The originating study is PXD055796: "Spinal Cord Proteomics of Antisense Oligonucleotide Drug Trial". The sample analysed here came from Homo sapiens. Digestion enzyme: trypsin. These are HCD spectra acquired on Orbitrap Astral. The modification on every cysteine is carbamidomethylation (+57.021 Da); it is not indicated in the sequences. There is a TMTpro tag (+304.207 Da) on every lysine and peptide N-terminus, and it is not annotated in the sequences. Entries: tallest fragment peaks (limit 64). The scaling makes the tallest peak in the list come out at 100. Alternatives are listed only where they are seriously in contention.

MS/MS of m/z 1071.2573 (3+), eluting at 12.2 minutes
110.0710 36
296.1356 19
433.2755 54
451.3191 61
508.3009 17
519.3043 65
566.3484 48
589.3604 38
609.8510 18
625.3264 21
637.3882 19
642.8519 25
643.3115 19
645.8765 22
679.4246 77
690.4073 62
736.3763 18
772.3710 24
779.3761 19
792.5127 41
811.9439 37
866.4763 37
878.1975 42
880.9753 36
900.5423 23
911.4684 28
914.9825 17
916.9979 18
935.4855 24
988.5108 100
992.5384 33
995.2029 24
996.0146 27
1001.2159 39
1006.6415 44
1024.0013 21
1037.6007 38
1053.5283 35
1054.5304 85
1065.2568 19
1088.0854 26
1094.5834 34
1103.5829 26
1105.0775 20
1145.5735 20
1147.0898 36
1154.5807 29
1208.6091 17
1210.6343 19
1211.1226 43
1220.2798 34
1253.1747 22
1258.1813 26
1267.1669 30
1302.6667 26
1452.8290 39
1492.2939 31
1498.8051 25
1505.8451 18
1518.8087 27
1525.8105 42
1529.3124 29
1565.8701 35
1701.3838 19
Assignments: 988.5108 [b16²⁺], 679.4246 [y3], 519.3043 [b7²⁺], 690.4073 [b4], 451.3191 [y1], 433.2755 [b1], 566.3484 [y2], 1006.6415 [y6], 792.5127 [y4], 1452.8290 [y10], 1037.6007 [b7], 589.3604 [b3], 811.9439 [b13²⁺], 110.0710 [Imm-H], 1565.8701 [b12], 1267.1669 [b21²⁺], 996.0146 [y15²⁺], 1103.5829 [b18²⁺], 1088.0854 [y17²⁺], 1258.1813 [b21-H2O²⁺], 900.5423 [b6], 645.8765 [b10-H2O²⁺], 1253.1747 [y20-NH3²⁺], 1145.5735 [b19-NH3²⁺], 1065.2568 [precursor-H2O³⁺], 1210.6343 [b20²⁺], 296.1356 [internal GHT]
Rank 1: QGVTPLHLASQEGHTDMVTLLLDK
Match confidence: 99%
Alternative assignments: nothing close
Modifications: only the fixed ones
Formula: C129[13C]14H237N33[15N]4O43S
Monoisotopic mass: 3210.7568 Da
Error: -2.1 ppm
Intensity explained: 50%
Measured neutral mass: 3210.750 Da